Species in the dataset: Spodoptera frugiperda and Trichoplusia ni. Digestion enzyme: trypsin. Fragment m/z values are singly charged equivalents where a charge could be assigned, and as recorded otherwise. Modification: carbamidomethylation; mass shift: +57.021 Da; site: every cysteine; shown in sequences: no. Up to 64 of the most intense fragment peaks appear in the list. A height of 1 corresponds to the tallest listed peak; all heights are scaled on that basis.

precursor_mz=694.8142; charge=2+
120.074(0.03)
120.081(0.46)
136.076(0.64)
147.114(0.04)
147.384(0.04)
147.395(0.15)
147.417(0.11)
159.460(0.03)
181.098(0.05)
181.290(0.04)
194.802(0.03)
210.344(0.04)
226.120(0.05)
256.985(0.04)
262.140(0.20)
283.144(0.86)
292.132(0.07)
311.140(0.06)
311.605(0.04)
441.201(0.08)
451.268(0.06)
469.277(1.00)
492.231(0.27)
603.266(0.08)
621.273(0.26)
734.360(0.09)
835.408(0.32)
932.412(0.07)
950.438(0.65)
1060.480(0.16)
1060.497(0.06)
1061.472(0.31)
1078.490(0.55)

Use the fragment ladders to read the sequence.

The precursor is at m/z 694.8142, its charge is 2+, and its neutral mass is 1387.614 Da.

Beginning at water plus a proton (19.018), read the y ions from the C-terminus:
y1 147.114: +128.096 = K
y2 262.140: +115.026 = D
y4 492.231: +230.091 = a gap that could be E + T, or M + V
y5 621.273: +129.042 = E
y6 734.360: +113.087 = L/I
y7 835.408: +101.048 = T
y8 950.438: +115.030 = D
y9 1078.490: +128.052 = Q
Delta (MH+ - last y): 310.13 = a gap that could be F + Y

Reading, N- to C-terminus: (310.13 Da)QDTLE(230.091 Da)DK (unresolved stretches are given as masses). Leu and Ile weigh the same, so both are written L.

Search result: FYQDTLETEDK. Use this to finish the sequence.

The gap of 310.13 is FY, calculated 310.132.
The gap of 230.091 is TE, calculated 230.090.
The peptide's calculated mass is 1387.614 Da.

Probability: 0.99
Fragment assignments: imm(F) at 120.081, imm(Y) at 136.076, y1 at 147.114, y2 at 262.140, a2 at 283.144, internal-YQ at 292.132, b2 at 311.140, y4 at 492.231, y5-H2O at 603.266, y5 at 621.273, y6 at 734.360, y7 at 835.408, y8-H2O at 932.412, y8 at 950.438, y9-H2O at 1060.480, y9-NH3 at 1061.472, y9 at 1078.490